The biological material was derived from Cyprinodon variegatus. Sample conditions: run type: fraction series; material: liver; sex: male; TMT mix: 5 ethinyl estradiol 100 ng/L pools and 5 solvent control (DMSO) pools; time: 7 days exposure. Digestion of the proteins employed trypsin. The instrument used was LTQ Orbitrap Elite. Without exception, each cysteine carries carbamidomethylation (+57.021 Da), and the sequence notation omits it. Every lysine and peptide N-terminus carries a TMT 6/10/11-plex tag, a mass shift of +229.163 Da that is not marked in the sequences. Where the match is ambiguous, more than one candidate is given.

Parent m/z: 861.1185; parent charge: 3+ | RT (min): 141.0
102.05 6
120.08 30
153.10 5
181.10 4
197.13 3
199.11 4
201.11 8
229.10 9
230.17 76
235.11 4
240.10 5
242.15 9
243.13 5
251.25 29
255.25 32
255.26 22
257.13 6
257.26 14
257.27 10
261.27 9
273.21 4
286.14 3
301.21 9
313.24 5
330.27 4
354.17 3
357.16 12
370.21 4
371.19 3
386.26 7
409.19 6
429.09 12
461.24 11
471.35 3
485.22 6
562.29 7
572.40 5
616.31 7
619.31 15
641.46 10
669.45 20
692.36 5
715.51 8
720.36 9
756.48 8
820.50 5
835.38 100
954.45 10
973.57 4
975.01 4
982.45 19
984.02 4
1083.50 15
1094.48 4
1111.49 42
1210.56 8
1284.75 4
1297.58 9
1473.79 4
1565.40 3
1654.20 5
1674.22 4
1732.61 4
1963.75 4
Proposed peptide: ACTGTDFEVSPTLKPMQQI
Probability: 99%
Runners-up: nothing close
Mods: only the fixed ones
Chemical formula: C107[13C]8H187N25[15N]2O35S2
Theoretical neutral mass: 2580.3333 Da
Precursor error: +0.1 ppm
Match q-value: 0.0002
Organism: Cyprinodon variegatus
Residues whose order the peaks leave open: P11-L13, P15-I19
Assigned peaks:
mz,ion
102.05,Imm-E
120.08,Imm-F
230.17,whole tag
242.15,y2-H2O
243.13,y2-NH3
273.21,a1
286.14,SPT internal
301.21,b1
357.16,PMQ internal
370.21,y3-H2O
371.19,y3-NH3
461.24,b2
485.22,PMQQ internal
562.29,b3
572.40,TLK internal
616.31,y5
619.31,b4
669.45,PTLK internal
692.36,a5
720.36,b5
835.38,b6
954.45,a7
973.57,y6
975.01,b14-NH3++
982.45,b7
1083.50,a8
1111.49,b8
1210.56,b9
1284.75,y9